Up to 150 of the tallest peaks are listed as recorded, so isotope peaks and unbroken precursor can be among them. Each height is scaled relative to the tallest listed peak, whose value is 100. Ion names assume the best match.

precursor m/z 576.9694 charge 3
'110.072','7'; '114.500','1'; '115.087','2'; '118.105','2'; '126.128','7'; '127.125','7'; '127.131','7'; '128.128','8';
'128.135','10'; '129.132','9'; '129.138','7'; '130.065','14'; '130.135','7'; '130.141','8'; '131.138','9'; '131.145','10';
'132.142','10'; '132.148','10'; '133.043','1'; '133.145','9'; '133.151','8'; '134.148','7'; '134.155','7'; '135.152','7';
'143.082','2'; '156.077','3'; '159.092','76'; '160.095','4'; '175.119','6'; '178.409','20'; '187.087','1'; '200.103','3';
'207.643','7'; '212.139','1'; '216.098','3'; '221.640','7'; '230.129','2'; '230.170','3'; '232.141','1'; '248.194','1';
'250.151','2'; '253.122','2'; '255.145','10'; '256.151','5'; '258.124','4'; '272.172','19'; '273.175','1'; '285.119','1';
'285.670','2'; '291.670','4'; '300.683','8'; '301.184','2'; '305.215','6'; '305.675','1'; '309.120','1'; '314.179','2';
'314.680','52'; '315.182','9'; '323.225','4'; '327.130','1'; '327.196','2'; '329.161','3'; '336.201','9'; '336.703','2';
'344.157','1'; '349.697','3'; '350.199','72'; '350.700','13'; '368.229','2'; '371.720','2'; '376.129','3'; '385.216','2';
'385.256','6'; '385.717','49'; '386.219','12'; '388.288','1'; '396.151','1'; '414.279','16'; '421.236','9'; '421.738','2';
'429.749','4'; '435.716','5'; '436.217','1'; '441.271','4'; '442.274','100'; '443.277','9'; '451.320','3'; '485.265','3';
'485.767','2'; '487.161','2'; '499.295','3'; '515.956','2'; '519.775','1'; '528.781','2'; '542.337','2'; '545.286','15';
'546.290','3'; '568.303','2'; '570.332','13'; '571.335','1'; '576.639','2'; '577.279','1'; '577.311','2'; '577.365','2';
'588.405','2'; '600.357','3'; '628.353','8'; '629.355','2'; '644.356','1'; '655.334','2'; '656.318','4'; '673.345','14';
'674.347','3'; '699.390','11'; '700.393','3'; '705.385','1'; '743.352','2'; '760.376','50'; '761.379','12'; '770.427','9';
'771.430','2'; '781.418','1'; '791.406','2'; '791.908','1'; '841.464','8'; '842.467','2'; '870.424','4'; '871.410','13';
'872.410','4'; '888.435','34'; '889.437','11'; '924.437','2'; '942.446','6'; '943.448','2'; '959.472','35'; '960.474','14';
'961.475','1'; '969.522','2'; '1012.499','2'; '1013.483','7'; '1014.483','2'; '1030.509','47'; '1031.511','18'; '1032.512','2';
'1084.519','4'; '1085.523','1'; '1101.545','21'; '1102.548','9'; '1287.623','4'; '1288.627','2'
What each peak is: y1 = 175.119; y2 = 272.172; y3 = 385.256; y4 = 545.286; y5 = 673.345; y6 = 760.376; y7 = 888.435; y8 = 959.472; y9 = 1030.509; y10 = 1101.545; y11 = 1287.623; b1 = 442.274; b1 2+ = 221.640; b2 = 628.353; b2 2+ = 314.680; b3 = 699.390; b3 2+ = 350.199; b4 = 770.427; b4 2+ = 385.717; b5 = 841.464; b5 2+ = 421.236; b6 = 969.522; b6 2+ = 485.265; b7 2+ = 528.781; y2-NH3 = 255.145; y3-NH3 = 368.229; y5-NH3 = 656.318; y6-NH3 = 743.352; y7-H2O = 870.424; y7-NH3 = 871.410; y7-H2O 2+ = 435.716; y8-NH3 = 942.446; y9-H2O = 1012.499; y9-NH3 = 1013.483; y10-NH3 = 1084.519; b2-H2O 2+ = 305.675; b7-H2O 2+ = 519.775; a1 = 414.279; a2 = 600.357; AA-CO internal = 115.087; AA internal = 143.082; AQ internal = 200.103; QS internal = 216.098; WA-CO internal = 230.129; WA internal = 258.124; WAA internal = 329.161; QSQ internal = 344.157; SQC(+57.02) internal = 376.129; H immonium = 110.072; C(cam) immonium = 133.043; W immonium = 159.092; whole tag = 305.215; reporter ion = 126.128; reporter ion = 127.125; reporter ion = 127.131; reporter ion = 128.128; reporter ion = 128.135; reporter ion = 129.132; reporter ion = 129.138; reporter ion = 130.135; reporter ion = 130.141; reporter ion = 131.138; reporter ion = 131.145; reporter ion = 132.142; reporter ion = 132.148; reporter ion = 133.145; reporter ion = 133.151; reporter ion = 134.148; reporter ion = 134.155; reporter ion = 135.152; W immonium iso1 = 160.095; y2 iso1 = 273.175; b2 2+ iso1 = 315.182; b3 2+ iso1 = 350.700; b4 2+ iso1 = 386.219; b5 2+ iso1 = 421.738; y7-H2O 2+ iso1 = 436.217; b1 iso1 = 443.277; b6 2+ iso1 = 485.767; y4 iso1 = 546.290; b2 iso1 = 629.355; y5 iso1 = 674.347; b3 iso1 = 700.393; y6 iso1 = 761.379; b4 iso1 = 771.430; b5 iso1 = 842.467; y7-NH3 iso1 = 872.410; y7 iso1 = 889.437; y8-NH3 iso1 = 943.448; y8 iso1 = 960.474; y8 iso2 = 961.475; y9-NH3 iso1 = 1014.483; y9 iso1 = 1031.511; y9 iso2 = 1032.512; y10-NH3 iso1 = 1085.523; y10 iso1 = 1102.548; y11 iso1 = 1288.627
Top candidate: (+304.21)-HWAAAQSQC(+57.02)LPR
Assignment confidence: 99%
Next best: -
Calculated monoisotopic mass: 1727.8850 Da
Error: +0.8 ppm
Matched intensity: 86%
Protein: GDH/6PGL endoplasmic bifunctional protein (H6PD, O95479)
Protein positions: 385-396
Taxon: Homo sapiens
Order not fixed by the main ion series: none

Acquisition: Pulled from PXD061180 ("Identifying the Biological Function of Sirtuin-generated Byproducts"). This sample is of Homo sapiens origin. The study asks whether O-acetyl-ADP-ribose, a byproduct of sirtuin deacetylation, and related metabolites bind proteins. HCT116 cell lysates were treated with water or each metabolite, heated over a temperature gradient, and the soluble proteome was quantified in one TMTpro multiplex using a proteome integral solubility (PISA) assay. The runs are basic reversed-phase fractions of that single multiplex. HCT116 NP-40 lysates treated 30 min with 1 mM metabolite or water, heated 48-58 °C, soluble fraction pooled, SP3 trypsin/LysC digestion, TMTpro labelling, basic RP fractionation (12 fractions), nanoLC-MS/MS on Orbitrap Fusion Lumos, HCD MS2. The sample: strain: HCT116; material: cell lysate; extract: soluble fraction after 48-58 °C heat gradient; multiplexed treatments: water control, O-acetyl-ADP-ribose, ADP-ribose, nicotinamide, NAD, AMP (1 mM each). The digest was prepared with trypsin. The fragmentation method was HCD, and the measurements were made on Orbitrap Fusion Lumos.